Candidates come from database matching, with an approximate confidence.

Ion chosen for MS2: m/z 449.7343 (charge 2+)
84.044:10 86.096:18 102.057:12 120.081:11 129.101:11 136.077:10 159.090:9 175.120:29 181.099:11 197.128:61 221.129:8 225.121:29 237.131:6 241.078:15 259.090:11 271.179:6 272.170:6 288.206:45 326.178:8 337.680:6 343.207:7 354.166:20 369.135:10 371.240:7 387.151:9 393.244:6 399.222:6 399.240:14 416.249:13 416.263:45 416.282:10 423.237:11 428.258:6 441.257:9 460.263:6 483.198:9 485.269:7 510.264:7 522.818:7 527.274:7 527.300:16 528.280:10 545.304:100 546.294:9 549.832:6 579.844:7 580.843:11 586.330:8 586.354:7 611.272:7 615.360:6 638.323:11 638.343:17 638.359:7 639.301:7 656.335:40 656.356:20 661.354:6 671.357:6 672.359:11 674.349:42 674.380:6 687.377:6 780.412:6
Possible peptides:
1. [-17.0265]-QLEEQLR (firm)
Formula: C38H63N11O14
Precursor error: -1.7 ppm
Intensity explained: 57%
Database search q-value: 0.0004
Residues whose order the peaks leave open: Q1-L2
Ion assignments: a1+ 84.044, imm(L/I) 86.096, imm(E) 102.057, y1+ 175.120, a2+ 197.128, b2+ 225.121, y2-NH3+ 271.179, y2+ 288.206, y5++ 337.680, b3+ 354.166, int. EEQ 387.151, y3-NH3+ 399.240, y3+ 416.263, y4-H2O+ 527.300, y4-NH3+ 528.280, y4+ 545.304, b5+ 611.272, y5-H2O+ 656.335, y5+ 674.349

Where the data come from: The origin of the sample is Homo sapiens. Recorded for this sample: material: induced pluripotent stem cells; strain: 32R1-P32. Proteins were subjected to digestion with trypsin. Acquired on TripleTOF 5600.